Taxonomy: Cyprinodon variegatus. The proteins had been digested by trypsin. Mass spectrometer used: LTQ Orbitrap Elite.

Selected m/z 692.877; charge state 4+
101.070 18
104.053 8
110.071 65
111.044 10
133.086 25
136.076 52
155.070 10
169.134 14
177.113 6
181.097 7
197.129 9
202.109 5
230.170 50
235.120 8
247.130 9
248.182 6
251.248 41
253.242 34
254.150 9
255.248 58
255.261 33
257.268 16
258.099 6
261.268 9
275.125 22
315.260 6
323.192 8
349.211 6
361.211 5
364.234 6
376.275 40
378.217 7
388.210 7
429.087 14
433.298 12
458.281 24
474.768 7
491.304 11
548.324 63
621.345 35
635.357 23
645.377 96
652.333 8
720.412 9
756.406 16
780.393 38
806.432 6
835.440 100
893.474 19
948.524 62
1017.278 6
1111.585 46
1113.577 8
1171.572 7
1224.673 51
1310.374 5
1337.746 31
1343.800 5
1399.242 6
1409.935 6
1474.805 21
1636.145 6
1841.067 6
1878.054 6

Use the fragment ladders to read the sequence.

The precursor's neutral mass is 2767.479 Da, given m/z 692.877 and charge 4+.

y ions in order from the C-terminus, measured from water plus a proton (19.018):
y1 376.275: +357.257 = K(+229.16)
y2 491.304: +115.029 = D
y3 548.324: +57.020 = G
y4 645.377: +97.053 = P
From the final y ion to the full peptide (MH+): 2123.11 = a stretch that the mass alone does not identify

Reading the b ions from the N-terminus, with a proton (1.007) as the start:
b2 458.281: +457.274 = a gap that fits D + L/I, or E + V, or M + P, after taking off the terminal +229.16 (order open)
b3 621.345: +163.064 = Y
b4 720.412: +99.067 = V
b5 835.440: +115.028 = D
b6 948.524: +113.084 = L/I
b7 1111.585: +163.061 = Y
b8 1224.673: +113.088 = L/I
b9 1337.746: +113.073 = L/I
b10 1474.805: +137.059 = H

Across the two ladders, b 1474.805 to the complement of y 645.377: 649.31 = a stretch that the mass alone does not identify

Sequence with mass gaps: [457.274]YVDLYLLH[649.31]PGDK[TMT6plex]. Each L may be isoleucine.

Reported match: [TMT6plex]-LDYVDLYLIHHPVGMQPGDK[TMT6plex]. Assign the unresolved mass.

- [TMT6plex]-LD: calculated 457.274, observed 457.274
- HPVGMQ: calculated 649.301, observed 649.31
Calculated mass 2767.477 Da; observed 2767.479 Da.

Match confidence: 99%
Identified fragments:
101.07,immonium Q
104.05,immonium M
110.07,immonium H
136.08,immonium Y
169.13,internal PV-CO
197.13,internal PV
230.17,intact tag
235.12,internal HP
247.13,internal HH-CO
254.15,internal PVG
275.13,internal HH
315.26,a1+
323.19,y4++
364.23,internal LIH
376.28,y1+
378.22,y5-H2O++
388.21,internal IHH
458.28,b2+
491.30,y2+
548.32,y3+
621.35,b3+
645.38,y4+
720.41,b4+
756.41,y5-NH3+
806.43,b11++
835.44,b5+
948.52,b6+
1111.59,b7+
1224.67,b8+
1337.75,b9+
1474.81,b10+